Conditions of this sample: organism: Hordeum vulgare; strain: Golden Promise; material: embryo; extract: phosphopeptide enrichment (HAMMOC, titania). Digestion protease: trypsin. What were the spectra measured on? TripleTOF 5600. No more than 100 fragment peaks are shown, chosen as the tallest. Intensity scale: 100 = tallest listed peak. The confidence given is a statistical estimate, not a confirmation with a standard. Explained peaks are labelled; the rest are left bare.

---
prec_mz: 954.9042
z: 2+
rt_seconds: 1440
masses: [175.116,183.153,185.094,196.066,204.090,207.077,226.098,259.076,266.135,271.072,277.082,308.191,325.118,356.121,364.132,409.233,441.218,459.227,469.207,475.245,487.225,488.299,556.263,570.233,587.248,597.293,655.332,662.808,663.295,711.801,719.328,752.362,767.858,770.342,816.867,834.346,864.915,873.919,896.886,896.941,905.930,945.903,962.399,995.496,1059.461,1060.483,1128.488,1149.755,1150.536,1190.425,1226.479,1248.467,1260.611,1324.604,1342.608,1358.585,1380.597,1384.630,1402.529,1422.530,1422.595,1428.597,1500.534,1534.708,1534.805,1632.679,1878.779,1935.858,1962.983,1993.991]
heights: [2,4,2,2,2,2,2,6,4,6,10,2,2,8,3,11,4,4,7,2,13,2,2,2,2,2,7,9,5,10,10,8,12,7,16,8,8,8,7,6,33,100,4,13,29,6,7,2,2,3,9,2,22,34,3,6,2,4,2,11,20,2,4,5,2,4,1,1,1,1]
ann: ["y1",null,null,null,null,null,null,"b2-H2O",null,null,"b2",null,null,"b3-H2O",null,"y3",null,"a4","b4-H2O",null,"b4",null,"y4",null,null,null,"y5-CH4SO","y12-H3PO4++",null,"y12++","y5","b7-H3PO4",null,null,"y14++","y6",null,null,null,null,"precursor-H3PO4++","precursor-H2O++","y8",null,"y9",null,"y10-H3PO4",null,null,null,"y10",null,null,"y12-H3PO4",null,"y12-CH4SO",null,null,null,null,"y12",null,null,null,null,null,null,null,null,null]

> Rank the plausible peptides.
EM[Oxidation]PLPVS[Phospho]PGADYM[Oxidation]PHR
Conf.: almost certain, 99%

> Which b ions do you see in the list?
b2 and b4.

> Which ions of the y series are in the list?
y1, y3, y4, y5, y6, y8, y9, y10, y12 and y14.